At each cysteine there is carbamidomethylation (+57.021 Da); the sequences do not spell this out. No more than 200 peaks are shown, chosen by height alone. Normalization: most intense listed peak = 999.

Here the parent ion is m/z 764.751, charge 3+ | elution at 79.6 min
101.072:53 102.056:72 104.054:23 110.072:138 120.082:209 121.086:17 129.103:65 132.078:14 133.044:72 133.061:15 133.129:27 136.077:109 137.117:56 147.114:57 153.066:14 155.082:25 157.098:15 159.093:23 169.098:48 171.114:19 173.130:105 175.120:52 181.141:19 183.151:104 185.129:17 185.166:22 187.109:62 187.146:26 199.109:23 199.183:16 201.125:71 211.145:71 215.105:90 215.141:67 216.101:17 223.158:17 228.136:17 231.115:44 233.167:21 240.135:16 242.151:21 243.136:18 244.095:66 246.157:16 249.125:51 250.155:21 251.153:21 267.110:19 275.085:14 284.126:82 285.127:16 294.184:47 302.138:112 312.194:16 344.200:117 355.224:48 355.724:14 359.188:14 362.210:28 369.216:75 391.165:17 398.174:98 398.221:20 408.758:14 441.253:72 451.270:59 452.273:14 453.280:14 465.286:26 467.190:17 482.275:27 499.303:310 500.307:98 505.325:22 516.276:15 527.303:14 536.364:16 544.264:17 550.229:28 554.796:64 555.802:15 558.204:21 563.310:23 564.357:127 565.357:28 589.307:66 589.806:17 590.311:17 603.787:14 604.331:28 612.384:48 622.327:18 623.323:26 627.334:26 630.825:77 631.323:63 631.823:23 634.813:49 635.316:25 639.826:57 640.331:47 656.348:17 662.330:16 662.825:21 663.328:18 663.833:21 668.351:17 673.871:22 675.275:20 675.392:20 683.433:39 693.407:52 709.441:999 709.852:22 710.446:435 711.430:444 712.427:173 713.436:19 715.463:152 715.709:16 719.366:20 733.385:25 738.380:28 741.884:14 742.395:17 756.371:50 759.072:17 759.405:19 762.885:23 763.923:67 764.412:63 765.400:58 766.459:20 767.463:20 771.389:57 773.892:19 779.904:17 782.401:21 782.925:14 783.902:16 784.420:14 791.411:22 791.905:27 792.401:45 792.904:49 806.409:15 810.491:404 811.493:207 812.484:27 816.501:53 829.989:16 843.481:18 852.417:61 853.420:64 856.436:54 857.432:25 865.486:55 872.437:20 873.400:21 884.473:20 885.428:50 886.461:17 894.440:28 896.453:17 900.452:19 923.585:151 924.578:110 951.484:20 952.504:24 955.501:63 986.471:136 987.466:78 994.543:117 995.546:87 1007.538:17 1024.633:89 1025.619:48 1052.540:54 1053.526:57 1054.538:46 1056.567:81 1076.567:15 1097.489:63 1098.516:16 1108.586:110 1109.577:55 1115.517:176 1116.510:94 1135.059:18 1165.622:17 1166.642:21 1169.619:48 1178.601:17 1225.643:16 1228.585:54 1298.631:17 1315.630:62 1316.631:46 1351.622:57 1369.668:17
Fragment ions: 709.441 (y7), 711.430 (b6), 710.446 (y7 isotope), 810.491 (y8), 499.303 (y5), 120.082 (imm. F), 811.493 (y8 isotope), 712.427 (b6 isotope), 923.585 (y9), 110.072 (imm. H), 564.357 (b5), 994.543 (b9), 1108.586 (b10), 173.130 (a2), 183.151 (internal PL-CO), 500.307 (y5 isotope), 1024.633 (y10), 995.546 (b9 isotope), 284.126 (internal PGE), 133.044 (imm. C(cam)), 102.056 (imm. E), 211.145 (internal PL), 201.125 (b2), 215.141 (internal TL), 244.095 (internal EN), 129.103 (internal GV-CO), 554.796 (b10++), 451.270 (b4), 856.436 (y16-NH3++), 175.120 (y1), 693.407 (b6-H2O), 634.813 (b11++), 792.904 (b14++ isotope), 612.384 (y6), 355.224 (y7++), 294.184 (internal LTP-H2O), 792.401 (b14++), 683.433 (a6), 565.357 (b5 isotope), 482.275 (y5-NH3), 187.146 (internal TL-CO), 465.286 (internal TLHL), 635.316 (b11++ isotope), 155.082 (internal PG), 199.109 (internal TP), 791.411 (y15++), 782.401 (y15-H2O++), 251.153 (internal LH), 1166.642 (y11-H2O), 250.155 (y5++), 558.204 (internal PGENC), 398.221 (internal HLF), 759.405 (parent-NH3+++ isotope), 713.436 (b6 2nd isotope), 171.114 (internal VA), 1369.668 (b12), 216.101 (internal EN-CO), 121.086 (imm. F isotope), 759.072 (parent-NH3+++), 228.136 (internal GVA), 223.158 (internal LH-CO), 285.127 (internal PGE isotope), 246.157 (y2), 536.364 (a5), 312.194 (internal LTP), 157.098 (internal GV), 452.273 (b4 isotope), 275.085 (internal NC), 355.724 (y7++ isotope), 741.884 (b13++)
Proposed peptides:
  VTLHLFPGENCTLTPLPGVAR [99%]
Elemental formula: C103H166N28O29S
Backbone bonds with an ion: 14 of 20
Organism: Homo sapiens
Order not fixed by the main ion series: V1-T2, L3-H4, P7-E9, P17-V19

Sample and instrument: The material is from Homo sapiens. The sample: extract: whole proteome; method: triplex SILAC (light/medium/heavy), basic reversed-phase fractionation, Q Exactive; silac mix: light lenalidomide 1 uM, medium lenalidomide 10 uM, heavy DMSO; fraction: 02. Protease: trypsin. Fragmentation | HCD.